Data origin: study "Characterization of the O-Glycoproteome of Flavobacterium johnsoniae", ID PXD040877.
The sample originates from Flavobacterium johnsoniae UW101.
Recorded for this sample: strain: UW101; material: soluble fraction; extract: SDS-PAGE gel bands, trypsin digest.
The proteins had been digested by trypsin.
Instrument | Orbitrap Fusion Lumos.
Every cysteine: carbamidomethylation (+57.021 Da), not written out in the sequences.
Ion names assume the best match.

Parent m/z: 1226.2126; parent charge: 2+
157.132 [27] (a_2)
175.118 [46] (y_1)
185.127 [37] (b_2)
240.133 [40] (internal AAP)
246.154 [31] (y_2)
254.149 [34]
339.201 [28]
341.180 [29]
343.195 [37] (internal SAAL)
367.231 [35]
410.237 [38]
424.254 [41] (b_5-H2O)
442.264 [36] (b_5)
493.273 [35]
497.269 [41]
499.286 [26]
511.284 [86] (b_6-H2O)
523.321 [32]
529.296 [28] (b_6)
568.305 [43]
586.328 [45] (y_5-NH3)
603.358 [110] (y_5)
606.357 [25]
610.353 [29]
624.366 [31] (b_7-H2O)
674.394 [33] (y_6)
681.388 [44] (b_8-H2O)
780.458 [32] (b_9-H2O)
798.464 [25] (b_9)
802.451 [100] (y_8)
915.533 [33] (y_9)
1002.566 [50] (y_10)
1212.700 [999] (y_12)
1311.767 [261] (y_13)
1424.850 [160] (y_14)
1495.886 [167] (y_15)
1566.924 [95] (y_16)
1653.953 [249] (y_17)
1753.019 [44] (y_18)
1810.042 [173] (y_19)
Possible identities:
- AIVGTSIGVSAALVPLSIGAAPFIAR | 99%
Mass error: -6.3 ppm | Explained intensity: 89% | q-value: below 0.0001 | From protein: D-methionine transport system permease protein MetI (Fjoh_3985, A5FCT0) | Residues: 81-106 | Species: Flavobacterium johnsoniae | Stretches of unproven order: A1-I2, V3-T5, P15-L16, G19-A20, P22-I24